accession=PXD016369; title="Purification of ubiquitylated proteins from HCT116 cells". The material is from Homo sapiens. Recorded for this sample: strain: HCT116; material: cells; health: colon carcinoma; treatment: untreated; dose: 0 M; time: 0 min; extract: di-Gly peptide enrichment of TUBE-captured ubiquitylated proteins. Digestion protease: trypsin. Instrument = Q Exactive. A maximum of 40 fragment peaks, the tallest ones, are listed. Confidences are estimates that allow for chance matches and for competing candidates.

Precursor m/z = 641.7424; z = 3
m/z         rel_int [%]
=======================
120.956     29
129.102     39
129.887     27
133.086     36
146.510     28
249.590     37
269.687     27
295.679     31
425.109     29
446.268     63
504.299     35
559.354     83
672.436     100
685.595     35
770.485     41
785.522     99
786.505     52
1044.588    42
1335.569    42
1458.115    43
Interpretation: KLRASITPGTILIILTGR (prob. 0.90)
Modified residues: none; Formula: C87H159N25O23; Monoisotopic mass: 1922.2041 Da; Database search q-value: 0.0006; From protein: Large ribosomal subunit protein eL6 (RPL6, Q02878); Position in protein: 139-156; Organism: Homo sapiens; Precursor neutral mass: 1922.205 Da; Order not shown by the fragments: K1-T7, P8-I11, L15-R18
Annotation:
672.436	y6
785.522	y7
559.354	y5
446.268	y4
770.485	b7
504.299	b10-H2O^2